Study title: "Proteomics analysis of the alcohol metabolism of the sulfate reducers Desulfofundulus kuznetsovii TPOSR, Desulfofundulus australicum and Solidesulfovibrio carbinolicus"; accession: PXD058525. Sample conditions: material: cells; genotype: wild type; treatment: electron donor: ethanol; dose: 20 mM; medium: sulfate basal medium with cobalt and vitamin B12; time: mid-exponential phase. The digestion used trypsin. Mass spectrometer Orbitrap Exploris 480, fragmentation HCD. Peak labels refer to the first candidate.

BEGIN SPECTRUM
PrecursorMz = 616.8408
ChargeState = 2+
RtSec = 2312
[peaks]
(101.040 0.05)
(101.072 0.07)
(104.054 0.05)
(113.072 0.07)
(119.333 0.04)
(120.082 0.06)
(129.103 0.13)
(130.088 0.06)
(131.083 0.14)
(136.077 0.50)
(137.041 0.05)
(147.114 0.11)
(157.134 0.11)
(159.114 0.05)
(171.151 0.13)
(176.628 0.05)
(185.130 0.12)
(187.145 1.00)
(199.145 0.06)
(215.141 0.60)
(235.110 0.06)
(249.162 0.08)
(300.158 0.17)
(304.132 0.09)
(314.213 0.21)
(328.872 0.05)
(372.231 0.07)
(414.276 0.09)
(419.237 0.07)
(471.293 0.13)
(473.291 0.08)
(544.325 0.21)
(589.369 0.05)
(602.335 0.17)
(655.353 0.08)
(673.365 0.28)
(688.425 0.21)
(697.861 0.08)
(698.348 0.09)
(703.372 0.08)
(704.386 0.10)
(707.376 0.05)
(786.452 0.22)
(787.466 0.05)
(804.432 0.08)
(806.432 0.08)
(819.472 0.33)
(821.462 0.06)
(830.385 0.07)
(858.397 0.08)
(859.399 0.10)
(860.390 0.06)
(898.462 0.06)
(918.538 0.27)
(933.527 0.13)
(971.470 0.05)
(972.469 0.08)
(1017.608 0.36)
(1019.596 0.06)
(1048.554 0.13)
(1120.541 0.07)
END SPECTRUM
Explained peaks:
m/z 473.291: y4
m/z 544.325: y5 +A
m/z 673.365: y6 +E
m/z 786.452: y7 +L
m/z 933.527: y8 +F
m/z 1048.554: y9 +D
m/z 185.130: b2 +LA
m/z 300.158: b3 +D
m/z 655.353: y6-H2O
m/z 157.134: a2
m/z 120.082: Imm-F
Shortlist: {"LADFLEALANR": "high"}
Chemical formula: C55H89N15O17; Monoisotopic mass: 1231.6561 Da; Mass error: +8.9 ppm; Protein: Tetratricopeptide repeat protein (C3Y92_10360, A0A4P6HLN1); Position in protein: 366-376; Observed mass: 1231.667 Da
Probable co-eluting peptide: TIVVMVETLVK, 2+, precursor 616.37. Ions: y1 147.114, b2 215.141, b3 314.213, y7 819.472, y8 918.538, y9 1017.608